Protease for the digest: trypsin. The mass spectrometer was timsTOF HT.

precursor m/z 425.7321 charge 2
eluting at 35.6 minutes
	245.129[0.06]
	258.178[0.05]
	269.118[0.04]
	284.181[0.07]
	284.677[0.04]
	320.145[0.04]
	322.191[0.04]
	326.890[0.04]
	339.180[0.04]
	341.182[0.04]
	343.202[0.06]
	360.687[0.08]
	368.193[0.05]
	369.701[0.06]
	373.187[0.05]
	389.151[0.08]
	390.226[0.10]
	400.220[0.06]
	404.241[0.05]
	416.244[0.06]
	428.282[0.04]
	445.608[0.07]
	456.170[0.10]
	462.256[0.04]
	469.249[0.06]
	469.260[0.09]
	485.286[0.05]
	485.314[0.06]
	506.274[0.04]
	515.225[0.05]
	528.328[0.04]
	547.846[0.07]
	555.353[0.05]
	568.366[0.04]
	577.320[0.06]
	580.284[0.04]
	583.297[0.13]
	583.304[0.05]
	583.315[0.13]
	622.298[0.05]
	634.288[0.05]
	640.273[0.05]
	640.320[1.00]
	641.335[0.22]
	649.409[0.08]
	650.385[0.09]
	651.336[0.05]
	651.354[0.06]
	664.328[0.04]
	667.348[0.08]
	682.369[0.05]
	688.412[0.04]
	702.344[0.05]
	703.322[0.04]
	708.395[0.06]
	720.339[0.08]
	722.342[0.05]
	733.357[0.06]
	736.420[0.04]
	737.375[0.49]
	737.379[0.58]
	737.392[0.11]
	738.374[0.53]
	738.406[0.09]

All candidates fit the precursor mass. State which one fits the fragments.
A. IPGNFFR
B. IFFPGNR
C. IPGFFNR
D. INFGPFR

Which one? A, IPGNFFR. b and y ions that find a matching peak: 5 for A, 1 for B, 3 for C and 2 for D.

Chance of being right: 0.98
Fragment ions:
- 640.320: y5
- 737.375: y6
- 583.297: y4
- 469.260: y3
- 720.339: y6-NH3
- 322.191: y2